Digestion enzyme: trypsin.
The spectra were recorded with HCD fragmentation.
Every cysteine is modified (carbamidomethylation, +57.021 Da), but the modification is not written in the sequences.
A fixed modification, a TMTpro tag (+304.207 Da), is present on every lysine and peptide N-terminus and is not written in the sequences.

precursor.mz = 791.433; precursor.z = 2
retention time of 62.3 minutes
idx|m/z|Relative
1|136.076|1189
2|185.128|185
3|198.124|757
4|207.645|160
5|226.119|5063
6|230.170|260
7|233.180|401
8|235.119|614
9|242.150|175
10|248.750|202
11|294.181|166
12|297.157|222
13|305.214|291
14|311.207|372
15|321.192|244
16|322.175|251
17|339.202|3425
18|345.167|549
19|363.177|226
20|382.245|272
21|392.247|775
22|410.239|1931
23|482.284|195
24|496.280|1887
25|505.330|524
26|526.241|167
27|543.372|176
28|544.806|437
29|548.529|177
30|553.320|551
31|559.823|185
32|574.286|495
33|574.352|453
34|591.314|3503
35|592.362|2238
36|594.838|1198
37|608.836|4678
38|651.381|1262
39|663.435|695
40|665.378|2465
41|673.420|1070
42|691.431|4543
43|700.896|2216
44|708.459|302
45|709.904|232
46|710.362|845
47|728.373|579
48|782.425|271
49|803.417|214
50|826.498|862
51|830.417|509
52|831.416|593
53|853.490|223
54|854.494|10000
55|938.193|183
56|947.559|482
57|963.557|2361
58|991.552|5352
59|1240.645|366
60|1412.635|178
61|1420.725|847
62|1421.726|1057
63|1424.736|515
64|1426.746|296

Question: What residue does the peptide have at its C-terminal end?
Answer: Y, that is, tyrosine.

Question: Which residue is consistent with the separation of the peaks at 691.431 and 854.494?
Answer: A difference of 163.063 is observed; it matches tyrosine (Y), residue mass 163.063.

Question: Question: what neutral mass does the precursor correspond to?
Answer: It comes to 1580.851 Da, via (m/z − 1.00728) × 2.

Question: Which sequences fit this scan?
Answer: {"SLSVYHPQLAY": "99%"}

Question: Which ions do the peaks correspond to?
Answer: 136.076 [immonium Y]; 185.128 [internal LA]; 198.124 [internal PQ-CO]; 226.119 [internal PQ]; 235.119 [internal HP]; 242.150 [internal QL]; 305.214 [whole tag]; 339.202 [internal PQL]; 363.177 [internal HPQ]; 392.247 [b1]; 410.239 [internal PQLA]; 496.280 [b6++]; 505.330 [b2]; 526.241 [internal YHPQ]; 544.806 [b7++]; 574.286 [y5-NH3]; 574.352 [b3-H2O]; 591.314 [y5]; 592.362 [b3]; 608.836 [b8++]; 663.435 [a4]; 665.378 [b9++]; 673.420 [b4-H2O]; 691.431 [b4]; 700.896 [b10++]; 728.373 [y6]; 782.425 [parent-H2O++]; 826.498 [a5]; 854.494 [b5]; 963.557 [a6]; 991.552 [b6]

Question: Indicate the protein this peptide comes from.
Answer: Serine/threonine-protein phosphatase 2A 56 kDa regulatory subunit gamma isoform (Ppp2r5c, Q60996), residues 259 to 269 (not unique: other genes encoding it, 1).